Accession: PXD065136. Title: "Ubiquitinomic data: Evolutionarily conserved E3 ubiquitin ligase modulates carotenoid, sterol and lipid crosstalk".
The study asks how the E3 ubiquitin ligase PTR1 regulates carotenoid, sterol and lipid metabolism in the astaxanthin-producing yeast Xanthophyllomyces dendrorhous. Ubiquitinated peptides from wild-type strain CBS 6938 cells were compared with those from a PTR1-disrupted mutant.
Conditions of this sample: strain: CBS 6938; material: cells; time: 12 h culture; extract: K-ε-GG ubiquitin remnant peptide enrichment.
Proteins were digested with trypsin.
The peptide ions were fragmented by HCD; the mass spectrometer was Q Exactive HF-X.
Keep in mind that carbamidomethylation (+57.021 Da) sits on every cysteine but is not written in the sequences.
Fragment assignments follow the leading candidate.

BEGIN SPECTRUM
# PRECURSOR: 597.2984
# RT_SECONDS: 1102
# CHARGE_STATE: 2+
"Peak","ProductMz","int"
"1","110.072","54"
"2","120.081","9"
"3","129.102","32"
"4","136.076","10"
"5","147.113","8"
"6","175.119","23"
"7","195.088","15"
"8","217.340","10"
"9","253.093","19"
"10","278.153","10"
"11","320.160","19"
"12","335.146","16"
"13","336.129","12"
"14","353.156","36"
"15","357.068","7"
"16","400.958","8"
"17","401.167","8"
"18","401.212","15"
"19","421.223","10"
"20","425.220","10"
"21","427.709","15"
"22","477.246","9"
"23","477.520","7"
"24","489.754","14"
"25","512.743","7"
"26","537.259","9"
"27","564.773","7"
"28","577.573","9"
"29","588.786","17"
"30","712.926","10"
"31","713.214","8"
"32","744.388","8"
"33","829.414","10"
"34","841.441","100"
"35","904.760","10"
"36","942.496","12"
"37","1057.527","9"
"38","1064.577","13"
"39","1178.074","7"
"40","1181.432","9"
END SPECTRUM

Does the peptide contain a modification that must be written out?
None to report.

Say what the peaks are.
841.441 -> y7 | 110.072 -> immonium H | 353.156 -> b3 | 175.119 -> y1 | 588.786 -> prec-NH3²⁺ | 335.146 -> b3-H2O | 401.212 -> y3 | 489.754 -> y8²⁺ | 336.129 -> b3-NH3 | 421.223 -> y7²⁺ | 744.388 -> y6

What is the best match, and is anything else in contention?
  TNHPTLEPER 99%

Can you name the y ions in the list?
y1, y3, y6, y7 and y8.

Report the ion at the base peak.
m/z 841.441 represents y7, namely the last 7 residues (PTLEPER), charge 1+.

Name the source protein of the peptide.
Polynucleotide kinase 3' phosphatase (A0A0F7SN61), residues 107 to 116.